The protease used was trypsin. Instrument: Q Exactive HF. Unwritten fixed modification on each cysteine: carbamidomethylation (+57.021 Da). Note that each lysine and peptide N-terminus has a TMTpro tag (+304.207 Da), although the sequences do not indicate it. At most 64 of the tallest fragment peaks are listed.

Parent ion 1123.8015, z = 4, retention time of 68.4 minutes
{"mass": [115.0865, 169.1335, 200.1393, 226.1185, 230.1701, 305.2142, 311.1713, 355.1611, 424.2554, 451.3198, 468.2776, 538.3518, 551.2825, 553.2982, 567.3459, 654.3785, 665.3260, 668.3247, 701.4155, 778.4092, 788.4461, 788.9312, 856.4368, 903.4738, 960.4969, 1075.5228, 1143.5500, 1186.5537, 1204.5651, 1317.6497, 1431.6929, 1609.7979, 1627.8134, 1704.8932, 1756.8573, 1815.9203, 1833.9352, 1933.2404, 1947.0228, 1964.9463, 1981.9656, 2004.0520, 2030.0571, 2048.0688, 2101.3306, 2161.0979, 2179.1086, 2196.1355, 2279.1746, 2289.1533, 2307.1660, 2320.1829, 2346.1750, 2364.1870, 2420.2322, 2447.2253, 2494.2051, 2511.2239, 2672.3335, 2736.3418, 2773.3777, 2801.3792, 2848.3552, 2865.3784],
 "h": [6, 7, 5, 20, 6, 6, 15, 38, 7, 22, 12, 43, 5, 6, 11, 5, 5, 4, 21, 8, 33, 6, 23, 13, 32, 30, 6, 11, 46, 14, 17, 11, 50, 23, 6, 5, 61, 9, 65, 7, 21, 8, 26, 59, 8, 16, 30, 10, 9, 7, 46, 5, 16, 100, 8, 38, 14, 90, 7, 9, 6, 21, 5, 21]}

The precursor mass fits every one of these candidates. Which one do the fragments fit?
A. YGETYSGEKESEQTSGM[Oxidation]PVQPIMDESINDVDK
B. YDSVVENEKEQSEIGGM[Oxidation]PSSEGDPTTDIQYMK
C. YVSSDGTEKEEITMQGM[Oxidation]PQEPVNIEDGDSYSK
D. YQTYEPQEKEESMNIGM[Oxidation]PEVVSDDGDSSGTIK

Choice C (YVSSDGTEKEEITMQGM[Oxidation]PQEPVNIEDGDSYSK). Matched fragment ions of the b and y series: 3 for A, 2 for B, 28 for C and 3 for D.

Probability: 85%
Lower-ranked matches: YVSSDGTEKEEITM[Oxidation]QGMPQEPVNIEDGDSYSK (confidence 10%)
Fragment assignments (first sequence): 226.1185 is internal PQ, 305.2142 is whole tag, 311.1713 is internal PVN, 355.1611 is internal PQE, 424.2554 is internal PVNI, 451.3198 is y1, 468.2776 is b1, 538.3518 is y2, 551.2825 is internal PQEPV, 553.2982 is internal PVNIE, 567.3459 is b2, 654.3785 is b3, 665.3260 is internal PQEPVN, 668.3247 is internal PVNIED, 701.4155 is y3, 788.4461 is y4, 856.4368 is b5, 903.4738 is y5, 960.4969 is y6, 1075.5228 is y7, 1143.5500 is b8, 1186.5537 is y8-H2O, 1204.5651 is y8, 1317.6497 is y9, 1431.6929 is y10, 1609.7979 is y12-H2O, 1627.8134 is y12, 1704.8932 is b10, 1756.8573 is y13, 1815.9203 is b11-H2O, 1833.9352 is b11, 1947.0228 is b12, 1964.9463 is y15-NH3, 1981.9656 is y15, 2030.0571 is b13-H2O, 2048.0688 is b13, 2161.0979 is b14-H2O, 2179.1086 is b14, 2279.1746 is a15, 2289.1533 is b15-H2O, 2307.1660 is b15, 2346.1750 is b16-H2O, 2364.1870 is b16, 2447.2253 is b17-CH4SO, 2494.2051 is b17-NH3, 2511.2239 is b17, 2672.3335 is b19-CH4SO, 2736.3418 is b19, 2801.3792 is b20-CH4SO, 2848.3552 is b20-NH3, 2865.3784 is b20